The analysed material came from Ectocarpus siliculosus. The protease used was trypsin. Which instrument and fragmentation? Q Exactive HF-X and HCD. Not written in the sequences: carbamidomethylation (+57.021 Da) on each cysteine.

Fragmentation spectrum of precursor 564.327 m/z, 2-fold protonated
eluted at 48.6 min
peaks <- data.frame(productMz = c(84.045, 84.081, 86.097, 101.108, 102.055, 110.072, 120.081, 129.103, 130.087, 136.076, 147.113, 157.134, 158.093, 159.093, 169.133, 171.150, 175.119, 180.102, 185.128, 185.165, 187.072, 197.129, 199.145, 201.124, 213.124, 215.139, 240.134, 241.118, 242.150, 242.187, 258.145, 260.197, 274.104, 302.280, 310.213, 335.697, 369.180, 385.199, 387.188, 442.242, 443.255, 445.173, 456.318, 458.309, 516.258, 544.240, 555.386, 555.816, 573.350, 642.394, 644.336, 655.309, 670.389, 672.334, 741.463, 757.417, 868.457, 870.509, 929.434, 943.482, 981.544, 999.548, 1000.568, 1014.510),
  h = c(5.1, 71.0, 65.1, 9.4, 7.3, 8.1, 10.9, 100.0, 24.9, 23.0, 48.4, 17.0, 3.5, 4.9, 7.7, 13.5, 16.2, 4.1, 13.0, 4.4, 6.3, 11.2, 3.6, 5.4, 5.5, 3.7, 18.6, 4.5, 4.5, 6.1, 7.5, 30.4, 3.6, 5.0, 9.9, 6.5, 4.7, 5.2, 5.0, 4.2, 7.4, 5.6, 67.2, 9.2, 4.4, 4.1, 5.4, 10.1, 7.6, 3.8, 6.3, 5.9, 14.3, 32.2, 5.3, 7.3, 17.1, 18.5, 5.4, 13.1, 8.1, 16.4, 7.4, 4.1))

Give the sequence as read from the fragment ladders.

Precursor at m/z 564.327 and 2+, hence neutral mass 1126.639 Da.

Reading from the C-terminal end, the y series starts at water plus a proton (19.018):
y1 147.113: +128.095 = K
y2 260.197: +113.084 = L/I
y4 456.318: +196.121 = a gap, perhaps P + V
y5 555.386: +99.068 = V
y6 741.463: +186.077 = W
y7 870.509: +129.046 = E
y8 999.548: +129.039 = E
Going from the last y ion to the whole peptide (MH+): 128.10 = K

b fragments, read from the N-terminus, starting with one proton (1.007):
b2 258.145: +257.138 = a gap, perhaps E + K, or R + T
b3 387.188: +129.043 = E
b5 672.334: +285.146 = a gap, perhaps E + R, or V + W
b7 868.457: +196.123 = a gap, perhaps P + V
b8 981.544: +113.087 = L/I
Mass difference, last b ion to MH+ minus H2O: 128.09 = K

The steps fix KEEWV[196.123]LK, where a mass stands for residues that they leave open. Leu and Ile weigh the same, so both are written L.

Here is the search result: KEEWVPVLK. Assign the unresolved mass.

PV weighs 196.121, for the gap of 196.123.
The peptide's calculated mass is 1126.639 Da.

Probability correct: 99%
Labelled peaks: 147.113 (y1), 260.197 (y2), 456.318 (y4), 555.386 (y5), 741.463 (y6), 870.509 (y7), 999.548 (y8), 258.145 (b2), 387.188 (b3), 672.334 (b5), 385.199 (b6^2), 868.457 (b7), 981.544 (b8), 129.103 (y1-18), 130.087 (y1-17), 242.187 (y2-18), 240.134 (b2-18), 241.118 (b2-17), 369.180 (b3-18), 655.309 (b5-17), 101.108 (a1), 644.336 (a5), 555.816 (precursor-17^2), 169.133 (int. VP-28), 197.129 (int. VP), 310.213 (int. PVL), 445.173 (int. EEW), 544.240 (int. EEWV), 84.045 (imm. E-18), 84.081 (imm. K-17), 86.097 (imm. L/I), 102.055 (imm. E), 159.093 (imm. W)